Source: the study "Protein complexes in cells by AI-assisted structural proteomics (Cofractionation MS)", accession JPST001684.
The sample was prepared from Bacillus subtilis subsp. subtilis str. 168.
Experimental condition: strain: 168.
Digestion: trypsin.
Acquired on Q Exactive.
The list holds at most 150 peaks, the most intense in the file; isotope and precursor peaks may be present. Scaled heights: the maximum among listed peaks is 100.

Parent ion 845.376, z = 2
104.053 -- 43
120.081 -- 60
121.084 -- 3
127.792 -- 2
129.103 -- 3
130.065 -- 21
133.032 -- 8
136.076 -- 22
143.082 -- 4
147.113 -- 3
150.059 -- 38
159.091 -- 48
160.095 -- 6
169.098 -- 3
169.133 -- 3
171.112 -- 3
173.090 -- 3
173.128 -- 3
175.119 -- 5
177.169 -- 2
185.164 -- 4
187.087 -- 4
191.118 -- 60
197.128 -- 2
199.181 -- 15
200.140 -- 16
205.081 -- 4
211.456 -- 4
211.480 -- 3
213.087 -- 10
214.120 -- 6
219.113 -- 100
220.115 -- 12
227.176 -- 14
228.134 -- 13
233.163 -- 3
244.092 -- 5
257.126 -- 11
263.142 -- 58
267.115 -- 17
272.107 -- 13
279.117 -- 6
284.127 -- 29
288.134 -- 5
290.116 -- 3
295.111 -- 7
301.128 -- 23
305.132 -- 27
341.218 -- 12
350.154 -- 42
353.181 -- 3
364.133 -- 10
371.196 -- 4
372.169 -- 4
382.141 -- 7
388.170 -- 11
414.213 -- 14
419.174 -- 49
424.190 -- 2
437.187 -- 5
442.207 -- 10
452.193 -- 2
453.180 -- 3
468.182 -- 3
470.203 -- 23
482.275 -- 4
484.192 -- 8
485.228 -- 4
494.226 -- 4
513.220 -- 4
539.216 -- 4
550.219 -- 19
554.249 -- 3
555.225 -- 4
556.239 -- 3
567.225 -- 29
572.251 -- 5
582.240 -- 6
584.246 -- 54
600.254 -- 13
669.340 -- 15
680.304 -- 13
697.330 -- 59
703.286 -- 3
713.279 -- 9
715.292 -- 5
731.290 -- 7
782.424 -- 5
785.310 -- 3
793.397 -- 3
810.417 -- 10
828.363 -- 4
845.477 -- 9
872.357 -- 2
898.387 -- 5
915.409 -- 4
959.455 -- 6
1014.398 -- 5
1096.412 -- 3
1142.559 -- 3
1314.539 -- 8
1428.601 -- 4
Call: AFMYSMPDAWNLLM (prob. 99%)
Calculated mass: 1688.7401 Da
Share of listed intensity explained: 68%
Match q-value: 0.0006
Taxon: Bacillus subtilis
Precursor neutral mass: 1688.737 Da
Cleavage: one end was not made by the enzyme
Ions assigned: 150.059: y1, 263.142: y2, 959.455: y8, 219.113: b2, 350.154: b3, 513.220: b4, 600.254: b5, 731.290: b6, 1014.398: b9, 1314.539: b11, 582.240: b5-H2O, 713.279: b6-H2O, 191.118: a2, 572.251: a5, 199.181: int LL-CO, 200.140: int NL-CO, 213.087: int PD, 227.176: int LL, 228.134: int NL, 267.115: int MY-CO, 279.117: int FM, 284.127: int PDA, 295.111: int MY, 301.128: int WN, 341.218: int NLL, 364.133: int MYS-H2O, 372.169: int AWN, 382.141: int MYS, 414.213: int WNL, 470.203: int PDAW, 584.246: int PDAWN, 697.330: int PDAWNL, 104.053: immonium M, 120.081: immonium F, 136.076: immonium Y, 159.091: immonium W, 121.084: immonium F M+1, 160.095: immonium W M+1, 220.115: b2 M+1